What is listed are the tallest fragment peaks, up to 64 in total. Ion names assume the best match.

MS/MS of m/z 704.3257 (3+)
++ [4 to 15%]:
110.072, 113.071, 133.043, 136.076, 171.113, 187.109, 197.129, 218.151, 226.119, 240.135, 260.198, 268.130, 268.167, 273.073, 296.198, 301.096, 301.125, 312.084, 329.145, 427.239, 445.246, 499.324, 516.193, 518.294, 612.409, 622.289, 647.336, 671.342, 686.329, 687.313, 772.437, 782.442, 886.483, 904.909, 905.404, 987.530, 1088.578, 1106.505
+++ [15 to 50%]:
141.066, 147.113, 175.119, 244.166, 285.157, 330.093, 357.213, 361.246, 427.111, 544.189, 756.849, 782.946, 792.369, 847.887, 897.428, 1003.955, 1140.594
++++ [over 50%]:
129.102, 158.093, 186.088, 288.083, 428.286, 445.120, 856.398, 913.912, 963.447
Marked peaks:
- 175.119: y1 +R
- 518.294: y4 +ETI
- 647.336: y5 +E
- 897.428: y7 +SY
- 756.849: y12 2+
- 792.369: y13 2+ +A
- 856.398: y14 2+ +Q
- 913.912: y15 2+ +D
- 963.447: y16 2+ +V
- 186.088: b2 +NA
- 285.157: b3 +V
- 847.887: y14-NH3 2+
- 904.909: y15-H2O 2+
- 905.404: y15-NH3 2+
- 268.130: b3-NH3
- 158.093: a2
- 136.076: imm. Y
Peptide call: NAVDQASQREDSYEETIR (firm, 99%)
Precursor error: -0.5 ppm | Matched intensity: 39% | Backbone bonds with an ion: 9 of 17 | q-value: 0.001 | Protein: Tropomyosin (DPMN_114642, A0A9D4QRY0) | Protein positions: 209-226 | Observed mass: 2109.955 Da | Cleavage: one end was not made by the enzyme | Order not fixed by the main ion series: N1-A2, S7-D11, S12-Y13, E15-I17

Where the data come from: organism=Dreissena rostriformis bugensis. Recorded for this sample: material: digestive gland. Cleavage enzyme: trypsin. The mass spectrometer used for acquisition was Q Exactive HF-X.